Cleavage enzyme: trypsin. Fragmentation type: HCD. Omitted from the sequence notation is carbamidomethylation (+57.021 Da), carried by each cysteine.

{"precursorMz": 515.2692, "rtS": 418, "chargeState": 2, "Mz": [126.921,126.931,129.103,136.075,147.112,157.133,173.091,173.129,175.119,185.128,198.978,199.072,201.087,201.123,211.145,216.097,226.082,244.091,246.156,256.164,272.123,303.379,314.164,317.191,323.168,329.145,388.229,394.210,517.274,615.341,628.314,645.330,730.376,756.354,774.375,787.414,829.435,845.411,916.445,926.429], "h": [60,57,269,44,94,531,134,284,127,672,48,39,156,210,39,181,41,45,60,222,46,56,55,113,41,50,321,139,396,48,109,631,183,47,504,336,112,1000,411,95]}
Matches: {"LAAEQEAAAR": "very strong, 99%"}
Mods: none | Formula: C42H72N14O16 | Matched intensity: 69% | Bond coverage: 9 of 9 | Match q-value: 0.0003 | Observed mass: 1028.524 Da | Order not fixed by the main ion series: none
Annotated peaks:
157.133: a2
173.091: int AE-CO
175.119: y1
185.128: b2
201.087: int AE
246.156: y2
256.164: b3
272.123: int AAE
314.164: y6-H2O^2
317.191: y3
323.168: y6^2
329.145: int AEQ
388.229: y4
517.274: y5
645.330: y6
756.354: y7-H2O
774.375: y7
845.411: y8
916.445: y9